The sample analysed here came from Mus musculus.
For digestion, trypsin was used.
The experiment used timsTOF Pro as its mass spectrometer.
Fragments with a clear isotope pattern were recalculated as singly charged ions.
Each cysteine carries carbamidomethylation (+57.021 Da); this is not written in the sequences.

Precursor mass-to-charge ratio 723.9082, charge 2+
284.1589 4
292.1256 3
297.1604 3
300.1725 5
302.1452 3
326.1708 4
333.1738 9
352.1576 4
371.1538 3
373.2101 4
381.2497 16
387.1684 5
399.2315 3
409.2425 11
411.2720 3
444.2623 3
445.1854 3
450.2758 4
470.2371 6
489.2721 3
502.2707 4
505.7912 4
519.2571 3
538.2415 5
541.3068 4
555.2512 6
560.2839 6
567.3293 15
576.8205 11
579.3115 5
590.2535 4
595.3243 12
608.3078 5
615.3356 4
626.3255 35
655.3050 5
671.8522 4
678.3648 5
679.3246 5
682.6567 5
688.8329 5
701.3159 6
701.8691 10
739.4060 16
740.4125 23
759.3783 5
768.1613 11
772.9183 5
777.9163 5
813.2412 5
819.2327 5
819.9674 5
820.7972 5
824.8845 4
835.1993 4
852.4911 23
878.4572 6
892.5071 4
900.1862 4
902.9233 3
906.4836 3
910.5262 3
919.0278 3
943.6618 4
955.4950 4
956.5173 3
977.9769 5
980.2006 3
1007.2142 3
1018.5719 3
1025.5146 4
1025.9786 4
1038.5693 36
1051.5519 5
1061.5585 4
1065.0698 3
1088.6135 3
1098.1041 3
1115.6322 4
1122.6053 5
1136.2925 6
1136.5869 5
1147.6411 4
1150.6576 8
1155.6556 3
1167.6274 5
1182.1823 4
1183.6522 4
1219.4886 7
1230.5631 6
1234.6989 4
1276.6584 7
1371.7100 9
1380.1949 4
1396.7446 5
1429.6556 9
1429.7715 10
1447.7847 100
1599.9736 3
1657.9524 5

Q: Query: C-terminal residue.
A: Lysine (K).

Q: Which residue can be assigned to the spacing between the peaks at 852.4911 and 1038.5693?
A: A gap of 186.0782 fits tryptophan (W), residue mass 186.0793.

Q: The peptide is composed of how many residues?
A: Its length is 13 residues.

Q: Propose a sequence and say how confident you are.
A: (pyro)-QALIWLLGVHGEK (99%)

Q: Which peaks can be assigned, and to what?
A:
m/z 333.1738: y(3)
m/z 381.2497: a(4)
m/z 409.2425: b(4)
m/z 470.2371: y(4)
m/z 567.3293: y(10)-H2O²⁺
m/z 595.3243: b(5)
m/z 608.3078: y(6)-H2O
m/z 626.3255: y(6)
m/z 739.4060: y(7)
m/z 852.4911: y(8)
m/z 1038.5693: y(9)

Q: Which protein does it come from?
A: AP-4 complex subunit beta-1 (Ap4b1, Q9WV76), residues 437 to 449; it is shared, with other genes numbering 2.

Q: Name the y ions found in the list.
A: y3, y4, y6, y7, y8 and y9.